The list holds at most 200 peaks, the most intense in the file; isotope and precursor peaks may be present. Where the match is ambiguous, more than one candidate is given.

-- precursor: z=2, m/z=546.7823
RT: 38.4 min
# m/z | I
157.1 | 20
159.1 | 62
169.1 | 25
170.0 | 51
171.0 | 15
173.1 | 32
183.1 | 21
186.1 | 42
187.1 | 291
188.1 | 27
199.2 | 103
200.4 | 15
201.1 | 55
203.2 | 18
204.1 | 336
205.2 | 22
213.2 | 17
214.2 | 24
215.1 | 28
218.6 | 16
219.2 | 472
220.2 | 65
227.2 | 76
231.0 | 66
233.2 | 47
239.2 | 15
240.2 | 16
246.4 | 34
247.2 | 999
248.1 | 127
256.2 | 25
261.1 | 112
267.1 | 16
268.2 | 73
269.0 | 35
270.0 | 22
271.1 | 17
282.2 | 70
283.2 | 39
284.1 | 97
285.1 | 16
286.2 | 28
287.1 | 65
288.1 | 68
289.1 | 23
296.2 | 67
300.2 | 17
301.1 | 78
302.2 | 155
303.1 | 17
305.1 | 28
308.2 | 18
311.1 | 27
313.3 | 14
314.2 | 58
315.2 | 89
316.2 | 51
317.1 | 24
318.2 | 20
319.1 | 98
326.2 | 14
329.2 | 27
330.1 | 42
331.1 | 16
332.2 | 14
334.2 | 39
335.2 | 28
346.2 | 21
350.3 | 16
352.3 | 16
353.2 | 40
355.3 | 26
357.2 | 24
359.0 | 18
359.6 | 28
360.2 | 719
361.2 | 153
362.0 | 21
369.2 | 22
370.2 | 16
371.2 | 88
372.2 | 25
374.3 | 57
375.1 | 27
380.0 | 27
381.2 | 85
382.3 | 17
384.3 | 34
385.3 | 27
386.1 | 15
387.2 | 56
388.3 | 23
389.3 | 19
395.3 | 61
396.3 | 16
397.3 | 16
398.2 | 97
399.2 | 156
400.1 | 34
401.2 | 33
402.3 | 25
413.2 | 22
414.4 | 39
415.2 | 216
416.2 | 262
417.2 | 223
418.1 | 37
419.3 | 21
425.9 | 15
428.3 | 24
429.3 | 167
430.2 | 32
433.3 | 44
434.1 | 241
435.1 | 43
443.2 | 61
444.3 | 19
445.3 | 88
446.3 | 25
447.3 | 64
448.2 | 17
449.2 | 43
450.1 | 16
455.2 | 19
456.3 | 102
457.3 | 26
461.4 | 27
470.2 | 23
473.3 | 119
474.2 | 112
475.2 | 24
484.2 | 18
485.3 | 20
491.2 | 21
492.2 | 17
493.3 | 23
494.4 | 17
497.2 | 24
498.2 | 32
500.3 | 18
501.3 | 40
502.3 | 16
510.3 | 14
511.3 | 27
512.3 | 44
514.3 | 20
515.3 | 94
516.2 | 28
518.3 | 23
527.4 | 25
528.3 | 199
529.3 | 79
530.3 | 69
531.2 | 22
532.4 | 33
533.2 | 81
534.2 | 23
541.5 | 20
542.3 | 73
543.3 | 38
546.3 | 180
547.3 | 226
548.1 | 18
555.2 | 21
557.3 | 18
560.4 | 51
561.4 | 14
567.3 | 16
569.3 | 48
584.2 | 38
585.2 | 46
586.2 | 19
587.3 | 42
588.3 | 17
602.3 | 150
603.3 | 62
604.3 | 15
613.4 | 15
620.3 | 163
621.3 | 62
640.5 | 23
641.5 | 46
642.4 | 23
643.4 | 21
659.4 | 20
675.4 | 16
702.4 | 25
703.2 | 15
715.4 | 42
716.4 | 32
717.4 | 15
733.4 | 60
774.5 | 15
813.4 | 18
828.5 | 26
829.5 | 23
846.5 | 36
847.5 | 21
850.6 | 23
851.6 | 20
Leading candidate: VFLISVDDGQ
Probability: 99%
Theoretical neutral mass: 1091.5499 Da
Error: +0.1 ppm
Cleavages seen: 7 of 9
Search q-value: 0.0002
Precursor neutral mass: 1091.550 Da
Residues whose order the peaks leave open: V1-F2, G9-Q10
Fragment matches:
204.1 y2
319.1 y3
434.1 y4
533.2 y5
620.3 y6
846.5 y8
247.2 b2
360.2 b3
473.3 b4
560.4 b5
187.1 y2-NH3
302.2 y3-NH3
416.2 y4-H2O
602.3 y6-H2O
715.4 y7-H2O
542.3 b5-H2O
219.2 a2
445.3 a4
361.2 b3 isotope
435.1 y4 isotope
534.2 y5 isotope
561.4 b5 isotope
621.3 y6 isotope
847.5 y8 isotope

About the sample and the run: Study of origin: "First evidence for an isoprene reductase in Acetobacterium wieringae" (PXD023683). For digestion, trypsin was used. Fragmentation was carried out by HCD, with Orbitrap Fusion Lumos as the instrument. The fragment scans are low resolution (about ±0.5 m/z).